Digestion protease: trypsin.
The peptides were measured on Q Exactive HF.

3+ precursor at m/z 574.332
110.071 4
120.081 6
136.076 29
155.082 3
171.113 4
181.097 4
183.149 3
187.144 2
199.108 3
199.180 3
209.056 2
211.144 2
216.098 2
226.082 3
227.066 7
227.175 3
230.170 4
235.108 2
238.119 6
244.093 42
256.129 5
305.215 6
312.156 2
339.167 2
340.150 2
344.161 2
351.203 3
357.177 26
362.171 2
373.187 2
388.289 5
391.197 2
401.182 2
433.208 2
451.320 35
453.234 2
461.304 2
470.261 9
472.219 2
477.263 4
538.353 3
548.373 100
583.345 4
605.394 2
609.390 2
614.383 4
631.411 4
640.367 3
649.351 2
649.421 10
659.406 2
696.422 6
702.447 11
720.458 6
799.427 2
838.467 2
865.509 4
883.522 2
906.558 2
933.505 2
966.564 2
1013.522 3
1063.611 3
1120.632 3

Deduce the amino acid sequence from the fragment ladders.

For precursor m/z 574.332 and charge 3+: neutral mass 1719.974 Da.

The y-ion series, read from the C-terminus, with a start of 19.018 (water plus a proton):
y1 451.320: +432.302 = K(+304.21)
y2 548.373: +97.053 = P
y3 649.421: +101.048 = T
y4 720.458: +71.037 = A
y5 883.522: +163.064 = Y
MH+ exceeds the last y ion by 837.46, corresponding to a gap that this step does not resolve

b ions in order from the N-terminus, measured from a proton (1.007):
b2 244.093: +243.086 = a gap, perhaps D + Q, or E + N, or G + W
b3 357.177: +113.084 = L/I
b4 470.261: +113.084 = L/I
b5 583.345: +113.084 = L/I
b6 640.367: +57.022 = G
b8 838.467: +198.100 = a gap, perhaps P + T

So far the sequence reads <gap 243.086>LLLG<gap 198.100>YATPK[TMTpro], with masses in place of the unread parts. Any L could be I.

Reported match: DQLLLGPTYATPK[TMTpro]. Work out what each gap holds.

DQ accounts for the 243.086 gap (calc. 243.086).
PT accounts for the 198.100 gap (calc. 198.100).
Whole peptide: calculated 1719.973 Da, measured 1719.974.

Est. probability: 0.99
Fragment ions:
136.076	Y immonium
155.082	GP internal
171.113	LG internal
181.097	PT-H2O internal
199.108	PT internal
199.180	LL-CO internal
216.098	a(2)
226.082	b(2)-H2O
227.066	b(2)-NH3
227.175	LL internal
235.108	YA internal
238.119	GPT-H2O internal
244.093	b(2)
256.129	GPT internal
305.215	intact tag
339.167	b(3)-H2O
340.150	b(3)-NH3
344.161	PTY-H2O internal
357.177	b(3)
362.171	PTY internal
433.208	PTYA internal
451.320	y(1)
453.234	b(4)-NH3
470.261	b(4)
548.373	y(2)
583.345	b(5)
631.411	y(3)-H2O
640.367	b(6)
649.421	y(3)
702.447	y(4)-H2O
720.458	y(4)
838.467	b(8)
865.509	y(5)-H2O
883.522	y(5)
966.564	y(6)-H2O
1063.611	y(7)-H2O
1120.632	y(8)-H2O